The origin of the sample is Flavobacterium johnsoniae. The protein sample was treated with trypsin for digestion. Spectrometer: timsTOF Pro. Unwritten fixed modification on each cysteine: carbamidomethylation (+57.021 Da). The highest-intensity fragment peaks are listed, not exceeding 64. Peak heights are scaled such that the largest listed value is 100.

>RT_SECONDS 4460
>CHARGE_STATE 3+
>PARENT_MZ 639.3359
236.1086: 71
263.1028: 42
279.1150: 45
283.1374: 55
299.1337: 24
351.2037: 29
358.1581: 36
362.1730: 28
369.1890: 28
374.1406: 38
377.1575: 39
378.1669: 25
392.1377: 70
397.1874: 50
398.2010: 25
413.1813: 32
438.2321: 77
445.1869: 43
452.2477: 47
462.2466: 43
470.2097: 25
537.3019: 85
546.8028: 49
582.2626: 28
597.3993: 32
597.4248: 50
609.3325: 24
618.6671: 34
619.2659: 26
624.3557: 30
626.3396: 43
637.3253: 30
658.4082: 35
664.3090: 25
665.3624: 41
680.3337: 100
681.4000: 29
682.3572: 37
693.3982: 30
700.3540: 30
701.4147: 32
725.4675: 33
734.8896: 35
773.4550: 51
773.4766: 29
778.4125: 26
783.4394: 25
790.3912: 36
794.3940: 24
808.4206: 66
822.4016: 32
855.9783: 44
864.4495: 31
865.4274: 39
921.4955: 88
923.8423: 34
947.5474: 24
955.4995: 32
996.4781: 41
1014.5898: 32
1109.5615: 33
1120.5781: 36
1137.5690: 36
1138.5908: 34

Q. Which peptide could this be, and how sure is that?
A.
- NPSNPAVVSEIDGVVSFGK [highly likely]

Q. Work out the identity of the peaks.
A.
mz,ion
680.3337,b7
921.4955,y9
537.3019,y5
438.2321,y4
808.4206,y8
283.1374,internal NPA
452.2477,y9-H2O++
358.1581,internal EID
1137.5690,y11
413.1813,b4
693.3982,y7
351.2037,y3
299.1337,b3